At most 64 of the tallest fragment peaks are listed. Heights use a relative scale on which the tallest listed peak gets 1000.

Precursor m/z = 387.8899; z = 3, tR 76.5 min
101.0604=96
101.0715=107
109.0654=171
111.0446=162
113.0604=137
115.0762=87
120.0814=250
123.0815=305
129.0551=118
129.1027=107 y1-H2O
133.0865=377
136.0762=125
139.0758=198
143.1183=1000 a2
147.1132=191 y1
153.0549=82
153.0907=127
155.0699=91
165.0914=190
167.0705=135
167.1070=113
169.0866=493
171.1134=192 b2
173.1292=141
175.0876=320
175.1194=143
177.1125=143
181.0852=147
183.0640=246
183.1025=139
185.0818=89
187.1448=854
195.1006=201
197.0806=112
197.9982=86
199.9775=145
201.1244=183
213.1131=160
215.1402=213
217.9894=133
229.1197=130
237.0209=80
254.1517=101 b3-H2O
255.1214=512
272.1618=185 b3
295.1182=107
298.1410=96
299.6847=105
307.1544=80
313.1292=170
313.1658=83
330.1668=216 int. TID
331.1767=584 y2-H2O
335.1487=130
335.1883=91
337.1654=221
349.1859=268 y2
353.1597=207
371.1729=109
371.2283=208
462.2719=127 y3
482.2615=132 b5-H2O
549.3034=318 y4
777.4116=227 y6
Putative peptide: GITIDISLW[+15.9949]K (prob. 0.90)
Modified residues: oxidation on W9; Calculated monoisotopic mass: 1160.6441 Da; Precursor mass error: +3.2 ppm; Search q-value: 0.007; Stretches of unproven order: G1-I2, D5-I6

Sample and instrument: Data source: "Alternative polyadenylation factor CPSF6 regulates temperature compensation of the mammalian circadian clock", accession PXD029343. Source organism: Homo sapiens. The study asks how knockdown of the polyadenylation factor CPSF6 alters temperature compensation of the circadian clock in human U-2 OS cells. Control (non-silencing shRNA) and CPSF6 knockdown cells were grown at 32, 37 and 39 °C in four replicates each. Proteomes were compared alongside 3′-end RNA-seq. The sample: strain: U-2 OS; material: cells. Protein cleavage by trypsin. Instrument: Q Exactive HF, HCD.